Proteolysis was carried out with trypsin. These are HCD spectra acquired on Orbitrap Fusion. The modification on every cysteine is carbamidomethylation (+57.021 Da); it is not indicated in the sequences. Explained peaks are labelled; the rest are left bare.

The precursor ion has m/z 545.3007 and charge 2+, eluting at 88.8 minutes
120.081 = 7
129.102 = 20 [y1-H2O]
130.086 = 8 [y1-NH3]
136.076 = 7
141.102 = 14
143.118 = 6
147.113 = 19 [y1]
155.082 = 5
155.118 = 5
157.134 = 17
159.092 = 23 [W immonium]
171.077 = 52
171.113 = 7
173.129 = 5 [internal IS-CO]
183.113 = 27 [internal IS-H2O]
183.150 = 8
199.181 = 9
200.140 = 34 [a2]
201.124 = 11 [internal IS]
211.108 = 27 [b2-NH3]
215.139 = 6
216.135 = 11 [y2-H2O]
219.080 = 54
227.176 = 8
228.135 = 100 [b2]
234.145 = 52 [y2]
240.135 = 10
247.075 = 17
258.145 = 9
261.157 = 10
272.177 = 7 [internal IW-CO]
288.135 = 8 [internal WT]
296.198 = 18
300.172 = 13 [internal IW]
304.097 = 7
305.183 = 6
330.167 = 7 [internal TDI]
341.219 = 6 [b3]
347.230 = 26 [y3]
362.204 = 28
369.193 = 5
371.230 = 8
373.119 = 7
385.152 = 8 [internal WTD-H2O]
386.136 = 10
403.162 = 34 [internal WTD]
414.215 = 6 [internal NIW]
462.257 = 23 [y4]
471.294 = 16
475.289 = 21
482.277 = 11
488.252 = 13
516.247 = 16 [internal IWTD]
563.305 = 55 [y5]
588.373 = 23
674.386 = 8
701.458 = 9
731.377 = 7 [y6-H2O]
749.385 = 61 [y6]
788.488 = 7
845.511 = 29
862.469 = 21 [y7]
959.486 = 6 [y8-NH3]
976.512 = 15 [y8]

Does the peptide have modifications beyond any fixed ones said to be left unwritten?
Nope.

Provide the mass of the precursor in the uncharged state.
Mass (neutral) 1088.587 Da, computed as (m/z − 1.00728) × 2.

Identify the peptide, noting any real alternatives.
INIWTDISK (confidence 99%)
Likely also present: DMGSILLGASK [z=2] - 247.075 is b2; 304.097 is b3; 305.183 is y3; 362.204 is y4; 475.289 is y5; 588.373 is y6; 701.458 is y7; 788.488 is y8; 845.511 is y9